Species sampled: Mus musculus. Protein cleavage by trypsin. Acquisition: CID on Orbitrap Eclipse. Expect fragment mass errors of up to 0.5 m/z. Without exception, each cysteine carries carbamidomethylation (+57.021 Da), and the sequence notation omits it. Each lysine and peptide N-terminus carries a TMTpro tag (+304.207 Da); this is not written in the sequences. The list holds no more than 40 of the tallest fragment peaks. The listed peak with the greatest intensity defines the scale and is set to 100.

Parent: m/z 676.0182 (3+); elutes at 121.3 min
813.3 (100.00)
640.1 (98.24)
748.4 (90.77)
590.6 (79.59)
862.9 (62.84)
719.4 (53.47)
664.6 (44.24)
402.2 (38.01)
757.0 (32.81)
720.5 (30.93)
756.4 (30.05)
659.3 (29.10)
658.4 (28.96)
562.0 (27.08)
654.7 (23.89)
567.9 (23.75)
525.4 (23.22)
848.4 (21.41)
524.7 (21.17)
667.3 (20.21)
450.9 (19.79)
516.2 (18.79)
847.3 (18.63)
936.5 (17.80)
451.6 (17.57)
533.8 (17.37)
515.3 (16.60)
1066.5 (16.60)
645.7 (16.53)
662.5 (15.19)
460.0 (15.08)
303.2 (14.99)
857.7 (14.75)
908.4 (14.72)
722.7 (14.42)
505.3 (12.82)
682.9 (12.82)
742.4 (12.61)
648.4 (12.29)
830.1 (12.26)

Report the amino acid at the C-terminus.
H, histidine.

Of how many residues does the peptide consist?
Length: 15 residues.

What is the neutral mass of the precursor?
Using (m/z − 1.00728) × 3, the mass is 2025.033 Da.

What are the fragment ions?
303.2 = y2; 402.2 = y3; 505.3 = b2; 515.3 = y4; 524.7 = b7-H2O 2+; 533.8 = b7 2+; 590.6 = b8 2+; 640.1 = y11 2+; 654.7 = b9 2+; 662.5 = y5; 682.9 = b10 2+; 719.4 = y6; 720.5 = y6 isotope; 748.4 = b4; 756.4 = b11 2+; 813.3 = b12 2+; 847.3 = y7; 862.9 = b13 2+; 908.4 = b5; 1066.5 = b7

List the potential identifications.
LSDQCTGLQGFLVFH (99%)

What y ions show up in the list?
y2, y3, y4, y5, y6, y7 and y11.

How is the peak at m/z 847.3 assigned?
At m/z 847.3: y7, corresponding to the last 7 residues (QGFLVFH), charge 1+.

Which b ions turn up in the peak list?
b2, b4, b5, b7, b8, b9, b10, b11, b12 and b13.